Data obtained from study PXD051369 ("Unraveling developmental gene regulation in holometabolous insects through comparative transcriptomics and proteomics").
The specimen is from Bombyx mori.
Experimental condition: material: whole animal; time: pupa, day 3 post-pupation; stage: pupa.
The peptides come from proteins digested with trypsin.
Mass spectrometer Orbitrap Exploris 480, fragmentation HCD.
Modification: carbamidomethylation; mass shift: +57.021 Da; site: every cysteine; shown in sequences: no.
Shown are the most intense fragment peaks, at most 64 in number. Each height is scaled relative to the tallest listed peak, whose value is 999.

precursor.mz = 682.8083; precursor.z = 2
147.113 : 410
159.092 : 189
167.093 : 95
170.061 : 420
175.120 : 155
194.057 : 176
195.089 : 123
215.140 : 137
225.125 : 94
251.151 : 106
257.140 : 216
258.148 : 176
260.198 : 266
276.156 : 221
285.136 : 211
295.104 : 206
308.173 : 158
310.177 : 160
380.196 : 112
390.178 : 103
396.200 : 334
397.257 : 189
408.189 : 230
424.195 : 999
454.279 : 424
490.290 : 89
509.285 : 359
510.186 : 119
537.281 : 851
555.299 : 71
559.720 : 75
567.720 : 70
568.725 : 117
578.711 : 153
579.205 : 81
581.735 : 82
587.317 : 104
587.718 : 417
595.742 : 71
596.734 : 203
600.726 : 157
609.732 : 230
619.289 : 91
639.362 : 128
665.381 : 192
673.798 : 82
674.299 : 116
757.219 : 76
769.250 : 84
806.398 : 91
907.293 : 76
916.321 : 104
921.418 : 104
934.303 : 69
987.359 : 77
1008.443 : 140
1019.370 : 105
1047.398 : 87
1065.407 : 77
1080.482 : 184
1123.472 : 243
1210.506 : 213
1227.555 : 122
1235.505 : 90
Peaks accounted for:
y1 147.11
y2 310.18
y5 619.29
y9 1080.48
y10 1227.56
b2 285.14
a2 257.14
parent-H2O^2 673.80
parent-NH3^2 674.30
Match: HFSTLCHGDYK
Conf.: secure
Mods: only the fixed ones
Formula: C60H85N17O18S
Precursor mass error: +3.0 ppm
Explained intensity: 14%
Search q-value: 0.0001
Protein match: CHK kinase-like domain-containing protein (101742632, A0A8R1WI00)
Residues: 233-243
Protein's organism: Bombyx mori
Order not shown by the fragments: S3-C6, H7-D9